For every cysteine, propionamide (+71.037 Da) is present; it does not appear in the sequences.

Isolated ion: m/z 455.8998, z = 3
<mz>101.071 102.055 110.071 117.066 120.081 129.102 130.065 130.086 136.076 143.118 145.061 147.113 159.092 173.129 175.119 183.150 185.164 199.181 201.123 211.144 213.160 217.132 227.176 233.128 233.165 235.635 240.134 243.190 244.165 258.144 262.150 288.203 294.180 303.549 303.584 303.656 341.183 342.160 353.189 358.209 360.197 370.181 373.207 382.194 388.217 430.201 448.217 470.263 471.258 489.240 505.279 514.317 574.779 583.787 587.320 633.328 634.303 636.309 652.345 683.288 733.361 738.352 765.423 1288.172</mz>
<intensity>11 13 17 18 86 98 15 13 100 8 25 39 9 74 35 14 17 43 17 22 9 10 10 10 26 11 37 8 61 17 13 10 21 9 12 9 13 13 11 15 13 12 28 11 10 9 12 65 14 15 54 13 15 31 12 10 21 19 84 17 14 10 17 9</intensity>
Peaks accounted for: imm Y (136.076), y1-H2O (129.102), imm F (120.081), y4 (470.263), y1 (147.113), y3 (373.207), a2 (145.061), b5 (634.303), y2-H2O (258.144), b6 (733.361), imm E (102.055), y1-NH3 (130.086), b4 (448.217), y4++ (235.635), y5 (633.328), imm W (159.092), b4-H2O (430.201)
Sequences that fit:
1) GDKFWVYPPEK (high, 99%)
Modifications: none
Elemental formula: C67H92N14O17
Calculated mass: 1364.6765 Da
Matched intensity: 38%
Bonds covered: 6 of 10
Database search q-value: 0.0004
Source protein: Hemopexin (HPX, Q3SZV7)
Location: 115-125
Species: Bos taurus
Observed mass: 1364.678 Da
Residues whose order the peaks leave open: G1-F4, P9-E10
Probably mixed in: RPIFITFEGQR, charge 3, m/z 455.25; its peaks: y1 (175.119), y3 (360.197), y4 (489.240), b4 (514.317), y5 (636.309)

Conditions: The sample material stems from Bos taurus. Experimental condition: strain: German Holstein; material: kidney cortex and medulla; medium: total mixed ration, 15% crude protein. Proteolysis was carried out with trypsin. Analysis was carried out on Q Exactive HF.